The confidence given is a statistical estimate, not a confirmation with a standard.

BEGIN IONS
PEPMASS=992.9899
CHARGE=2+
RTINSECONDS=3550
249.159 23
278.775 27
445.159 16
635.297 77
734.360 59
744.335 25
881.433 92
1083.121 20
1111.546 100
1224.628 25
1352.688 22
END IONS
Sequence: LYQNNQIMVFVGETGSGK
Reliability: 90%
Alternatives: n/a
Modified residues: none
Mass error: -3.6 ppm
Matched intensity: 87%
Source protein: Pre-mRNA-splicing factor ATP-dependent RNA helicase PRP43 (PRP43, P53131)
Location: 105-122
Fragment matches: a2 = 249.16, y7 = 635.30, y8 = 734.36, b6-NH3 = 744.34, y9 = 881.43, y11 = 1111.55, y12 = 1224.63, y13 = 1352.69

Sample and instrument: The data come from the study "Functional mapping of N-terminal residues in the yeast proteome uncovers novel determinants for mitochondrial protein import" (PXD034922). The specimen is from Saccharomyces cerevisiae. IgG affinity purification of protein A-tagged NAT subunits with ribosomes; overnight trypsin digestion; nanoLC C18 50 cm column, 98 min gradient; Q Exactive Plus, positive mode, Top20 data-dependent HCD. Conditions of this sample: strain: BY4741; material: cells; genotype: NAT3-protein A tagged; treatment: bait Nat3p (NatB); extract: IgG affinity purification of translating ribosomes (sel-TRAP). Digested with trypsin. MS2 fragmentation method: HCD.